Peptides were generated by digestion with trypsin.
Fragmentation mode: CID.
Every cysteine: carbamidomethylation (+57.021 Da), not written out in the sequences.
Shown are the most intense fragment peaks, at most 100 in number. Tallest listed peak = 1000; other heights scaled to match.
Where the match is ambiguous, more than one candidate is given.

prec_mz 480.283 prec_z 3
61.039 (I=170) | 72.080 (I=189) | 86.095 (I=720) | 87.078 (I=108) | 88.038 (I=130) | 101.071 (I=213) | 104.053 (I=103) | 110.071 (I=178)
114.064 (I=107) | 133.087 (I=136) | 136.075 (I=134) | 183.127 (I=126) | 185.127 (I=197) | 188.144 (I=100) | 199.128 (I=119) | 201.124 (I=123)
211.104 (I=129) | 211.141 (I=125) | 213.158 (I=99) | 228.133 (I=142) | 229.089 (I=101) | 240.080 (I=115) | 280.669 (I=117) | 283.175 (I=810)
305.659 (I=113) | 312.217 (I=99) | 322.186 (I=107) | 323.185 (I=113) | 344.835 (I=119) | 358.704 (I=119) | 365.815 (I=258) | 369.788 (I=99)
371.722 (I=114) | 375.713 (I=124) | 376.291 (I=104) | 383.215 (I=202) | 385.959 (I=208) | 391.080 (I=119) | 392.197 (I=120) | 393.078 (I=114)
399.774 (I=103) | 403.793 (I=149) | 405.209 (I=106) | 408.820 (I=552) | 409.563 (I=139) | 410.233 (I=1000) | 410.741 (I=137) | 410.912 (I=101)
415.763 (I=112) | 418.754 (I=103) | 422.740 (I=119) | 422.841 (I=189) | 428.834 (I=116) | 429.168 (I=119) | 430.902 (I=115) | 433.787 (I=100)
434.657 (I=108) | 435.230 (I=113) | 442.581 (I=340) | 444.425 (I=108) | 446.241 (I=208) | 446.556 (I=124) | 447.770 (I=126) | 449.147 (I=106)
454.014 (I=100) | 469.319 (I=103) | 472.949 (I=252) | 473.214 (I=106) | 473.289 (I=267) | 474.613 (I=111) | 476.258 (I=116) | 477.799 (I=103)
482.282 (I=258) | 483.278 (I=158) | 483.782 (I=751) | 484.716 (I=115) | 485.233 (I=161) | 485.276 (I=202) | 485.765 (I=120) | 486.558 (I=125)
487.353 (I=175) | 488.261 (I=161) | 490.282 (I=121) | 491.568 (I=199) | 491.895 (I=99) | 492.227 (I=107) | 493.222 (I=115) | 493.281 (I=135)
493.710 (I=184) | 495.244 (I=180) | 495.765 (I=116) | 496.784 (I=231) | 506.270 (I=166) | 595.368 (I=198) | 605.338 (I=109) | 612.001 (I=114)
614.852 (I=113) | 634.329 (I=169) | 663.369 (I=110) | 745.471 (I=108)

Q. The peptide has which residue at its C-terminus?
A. R (arginine).

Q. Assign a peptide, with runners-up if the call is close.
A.
* LPHVTPAQIVHAR (98%)

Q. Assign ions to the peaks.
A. Imm-V = 72.08, Imm-L/I = 86.10, Imm-Q = 101.07, Imm-H = 110.07, b2 = 211.14, b6++ = 323.19, b7++ = 358.70, y3 = 383.22, y11+++ = 410.23, b8++ = 422.74, y12+++ = 442.58, precursor-NH3+++ = 474.61, y4 = 482.28, y9++ = 496.78, y5 = 595.37, y11++ = 614.85, y12++ = 663.37